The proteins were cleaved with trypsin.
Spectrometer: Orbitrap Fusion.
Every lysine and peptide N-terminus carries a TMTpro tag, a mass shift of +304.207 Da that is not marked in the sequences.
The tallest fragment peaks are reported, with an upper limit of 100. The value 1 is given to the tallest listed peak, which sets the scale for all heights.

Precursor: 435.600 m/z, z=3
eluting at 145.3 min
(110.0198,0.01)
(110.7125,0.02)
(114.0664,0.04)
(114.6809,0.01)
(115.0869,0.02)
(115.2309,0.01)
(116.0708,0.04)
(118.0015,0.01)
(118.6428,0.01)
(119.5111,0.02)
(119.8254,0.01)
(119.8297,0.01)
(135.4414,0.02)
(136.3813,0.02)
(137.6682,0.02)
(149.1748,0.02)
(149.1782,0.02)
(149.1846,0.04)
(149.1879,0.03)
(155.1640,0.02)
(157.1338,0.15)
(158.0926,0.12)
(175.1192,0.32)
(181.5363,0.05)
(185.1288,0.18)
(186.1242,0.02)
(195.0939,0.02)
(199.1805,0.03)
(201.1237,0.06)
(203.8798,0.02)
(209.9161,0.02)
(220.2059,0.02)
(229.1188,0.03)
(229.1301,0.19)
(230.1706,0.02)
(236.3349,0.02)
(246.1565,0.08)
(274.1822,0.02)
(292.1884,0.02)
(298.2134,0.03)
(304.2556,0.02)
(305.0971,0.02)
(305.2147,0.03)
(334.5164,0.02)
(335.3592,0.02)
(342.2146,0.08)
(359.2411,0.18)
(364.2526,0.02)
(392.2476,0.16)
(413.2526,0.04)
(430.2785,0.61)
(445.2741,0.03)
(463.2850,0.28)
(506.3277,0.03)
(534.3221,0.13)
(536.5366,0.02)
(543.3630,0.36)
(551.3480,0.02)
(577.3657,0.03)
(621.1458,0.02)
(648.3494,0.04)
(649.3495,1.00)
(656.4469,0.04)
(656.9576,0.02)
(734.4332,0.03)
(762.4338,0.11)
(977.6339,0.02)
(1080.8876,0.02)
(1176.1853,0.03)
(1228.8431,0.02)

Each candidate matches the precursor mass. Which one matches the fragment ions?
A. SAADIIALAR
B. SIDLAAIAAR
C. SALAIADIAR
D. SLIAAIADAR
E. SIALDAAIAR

Option A. Matched fragment ions of the b and y series: 11 for A, 4 for B, 5 for C, 3 for D and 5 for E.

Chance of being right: 0.99
Marked peaks: 175.1192 -> y1, 246.1565 -> y2, 359.2411 -> y3, 430.2785 -> y4, 543.3630 -> y5, 656.4469 -> y6, 392.2476 -> b1, 463.2850 -> b2, 534.3221 -> b3, 649.3495 -> b4, 762.4338 -> b5, 158.0926 -> y1-NH3, 229.1301 -> y2-NH3, 342.2146 -> y3-NH3, 413.2526 -> y4-NH3, 445.2741 -> b2-H2O, 364.2526 -> a1, 506.3277 -> a3, 157.1338 -> int. IA-CO, 185.1288 -> int. IA, 201.1237 -> int. DI-CO, 229.1188 -> int. DI, 298.2134 -> int. IIA, 305.2147 -> whole tag